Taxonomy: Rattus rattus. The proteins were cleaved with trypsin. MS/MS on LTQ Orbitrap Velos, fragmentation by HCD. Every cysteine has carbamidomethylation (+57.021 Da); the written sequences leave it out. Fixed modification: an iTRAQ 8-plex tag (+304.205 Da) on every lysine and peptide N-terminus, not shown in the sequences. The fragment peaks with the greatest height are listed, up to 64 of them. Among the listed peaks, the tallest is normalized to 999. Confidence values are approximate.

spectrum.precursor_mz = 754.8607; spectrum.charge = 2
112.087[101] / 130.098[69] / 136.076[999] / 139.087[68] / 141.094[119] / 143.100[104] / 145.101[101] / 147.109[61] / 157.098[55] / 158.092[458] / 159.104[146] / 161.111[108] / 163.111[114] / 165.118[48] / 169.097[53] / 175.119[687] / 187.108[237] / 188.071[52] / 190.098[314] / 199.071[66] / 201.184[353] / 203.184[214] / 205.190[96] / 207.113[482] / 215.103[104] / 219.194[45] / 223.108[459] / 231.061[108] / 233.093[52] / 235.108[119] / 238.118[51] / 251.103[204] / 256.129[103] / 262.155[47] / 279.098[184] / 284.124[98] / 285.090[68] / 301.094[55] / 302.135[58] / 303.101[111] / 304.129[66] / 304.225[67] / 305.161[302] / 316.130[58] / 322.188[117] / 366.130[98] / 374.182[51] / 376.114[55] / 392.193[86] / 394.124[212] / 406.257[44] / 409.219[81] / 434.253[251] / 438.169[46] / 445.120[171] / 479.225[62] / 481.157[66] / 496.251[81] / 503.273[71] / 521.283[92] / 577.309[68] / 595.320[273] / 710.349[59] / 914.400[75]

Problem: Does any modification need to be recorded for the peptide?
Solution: No modifications to list.

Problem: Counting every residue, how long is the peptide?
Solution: 10 amino acid residues.

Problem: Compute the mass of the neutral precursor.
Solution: In daltons, 1507.707, from (m/z − 1.00728) × 2.

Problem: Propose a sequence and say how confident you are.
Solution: ESYDDVSSFR (near certain)

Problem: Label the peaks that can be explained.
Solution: [(175.119, "y1+"), (322.188, "y2+"), (409.219, "y3+"), (496.251, "y4+"), (595.320, "y5+"), (710.349, "y6+"), (434.253, "b1+"), (521.283, "b2+"), (914.400, "b5+"), (158.092, "y1-NH3+"), (305.161, "y2-NH3+"), (392.193, "y3-NH3+"), (479.225, "y4-NH3+"), (577.309, "y5-H2O+"), (503.273, "b2-H2O+"), (406.257, "a1+"), (284.124, "int(DVS-H2O)"), (302.135, "int(DVS)"), (366.130, "int(SYD)"), (394.124, "int(YDD)"), (481.157, "int(SYDD)"), (112.087, "imm R-NH3"), (136.076, "imm Y")]

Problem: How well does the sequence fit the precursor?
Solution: The mass error is -1.9 ppm, as the calculated m/z is 754.8622.